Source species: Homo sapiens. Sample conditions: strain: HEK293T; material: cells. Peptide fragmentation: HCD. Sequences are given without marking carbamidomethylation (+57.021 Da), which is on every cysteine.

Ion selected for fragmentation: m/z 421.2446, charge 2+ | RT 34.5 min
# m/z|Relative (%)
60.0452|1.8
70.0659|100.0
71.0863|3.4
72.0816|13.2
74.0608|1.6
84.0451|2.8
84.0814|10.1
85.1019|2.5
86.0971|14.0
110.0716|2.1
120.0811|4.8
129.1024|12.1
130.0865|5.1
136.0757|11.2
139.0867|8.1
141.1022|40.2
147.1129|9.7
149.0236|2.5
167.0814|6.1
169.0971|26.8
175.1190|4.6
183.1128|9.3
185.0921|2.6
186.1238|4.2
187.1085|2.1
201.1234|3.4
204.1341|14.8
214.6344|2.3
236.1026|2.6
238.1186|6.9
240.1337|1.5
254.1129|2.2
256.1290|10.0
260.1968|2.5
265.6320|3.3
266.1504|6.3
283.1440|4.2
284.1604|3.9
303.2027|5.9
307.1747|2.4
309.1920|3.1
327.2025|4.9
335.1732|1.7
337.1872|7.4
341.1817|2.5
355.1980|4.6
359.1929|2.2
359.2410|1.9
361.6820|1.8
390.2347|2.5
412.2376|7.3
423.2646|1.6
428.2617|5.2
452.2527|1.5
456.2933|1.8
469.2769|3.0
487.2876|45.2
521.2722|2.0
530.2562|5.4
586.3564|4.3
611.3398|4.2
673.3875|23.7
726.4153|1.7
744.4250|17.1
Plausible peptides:
1) PASVPSVGK, probability 99%
Molecular formula: C37H64N10O12
Calculated monoisotopic mass: 840.4705 Da
Error: +4.9 ppm
Taxon: Homo sapiens
Residues whose order the peaks leave open: none
Fragment matches:
mz,ion
60.0452,imm. S
70.0659,imm. P
72.0816,imm. V
84.0814,imm. K-NH3
129.1024,y1-H2O
130.0865,y1-NH3
141.1022,a2
147.1129,y1
167.0814,PS-H2O internal
169.0971,b2
185.0921,PS internal
186.1238,y2-H2O
187.1085,y2-NH3
204.1341,y2
238.1186,b3-H2O
256.1290,b3
266.1504,SVP-H2O internal
284.1604,SVP internal
303.2027,y3
327.2025,a4
337.1872,b4-H2O
341.1817,PSVG internal
355.1980,b4
390.2347,y4
412.2376,p-H2O^2
452.2527,b5
469.2769,y5-H2O
487.2876,y5
521.2722,b6-H2O
586.3564,y6
673.3875,y7
726.4153,y8-H2O
744.4250,y8